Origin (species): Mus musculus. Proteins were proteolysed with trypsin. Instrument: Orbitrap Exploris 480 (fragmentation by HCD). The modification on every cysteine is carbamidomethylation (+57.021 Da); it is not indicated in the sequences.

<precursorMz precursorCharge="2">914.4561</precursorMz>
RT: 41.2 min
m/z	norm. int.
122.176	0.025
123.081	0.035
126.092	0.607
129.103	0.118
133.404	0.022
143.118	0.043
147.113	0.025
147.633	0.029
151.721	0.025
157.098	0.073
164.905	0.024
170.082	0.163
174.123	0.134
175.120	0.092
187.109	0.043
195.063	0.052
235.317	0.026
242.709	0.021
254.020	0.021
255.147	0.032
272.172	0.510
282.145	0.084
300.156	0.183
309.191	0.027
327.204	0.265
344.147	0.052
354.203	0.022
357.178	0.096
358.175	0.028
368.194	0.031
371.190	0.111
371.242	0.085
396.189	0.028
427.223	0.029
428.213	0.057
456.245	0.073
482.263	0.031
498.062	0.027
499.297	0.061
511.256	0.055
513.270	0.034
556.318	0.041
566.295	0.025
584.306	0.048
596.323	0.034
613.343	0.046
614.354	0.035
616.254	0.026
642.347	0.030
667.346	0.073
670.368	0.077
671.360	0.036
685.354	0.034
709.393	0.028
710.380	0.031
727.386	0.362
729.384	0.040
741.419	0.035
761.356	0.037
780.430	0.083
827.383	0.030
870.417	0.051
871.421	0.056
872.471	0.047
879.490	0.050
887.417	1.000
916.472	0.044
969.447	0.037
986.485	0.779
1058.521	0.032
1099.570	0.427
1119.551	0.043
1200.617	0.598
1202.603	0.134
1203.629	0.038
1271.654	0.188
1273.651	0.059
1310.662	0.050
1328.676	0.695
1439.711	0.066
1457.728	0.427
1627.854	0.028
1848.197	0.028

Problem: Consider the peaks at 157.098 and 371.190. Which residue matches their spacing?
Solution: Subtraction gives 214.092, which matches the residue mass of lysine (K) with malonylation (214.095).

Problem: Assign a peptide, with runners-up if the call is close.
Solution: GVK(mal)EGATLVCGGNQVPR
Certainty: 0.90

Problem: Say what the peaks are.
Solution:
mz,ion
129.103,a_2
157.098,b_2
175.120,y_1
255.147,y_2-NH3
272.172,y_2
344.147,internal K(mal)E
371.190,b_3
371.242,y_3
499.297,y_4
596.323,y_5-NH3
613.343,y_5
670.368,y_6
727.386,y_7
887.417,y_8
969.447,y_9-NH3
986.485,y_9
1099.570,y_10
1200.617,y_11
1271.654,y_12
1310.662,y_13-H2O
1328.676,y_13
1439.711,y_14-H2O
1457.728,y_14

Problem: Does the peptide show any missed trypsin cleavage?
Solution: None present.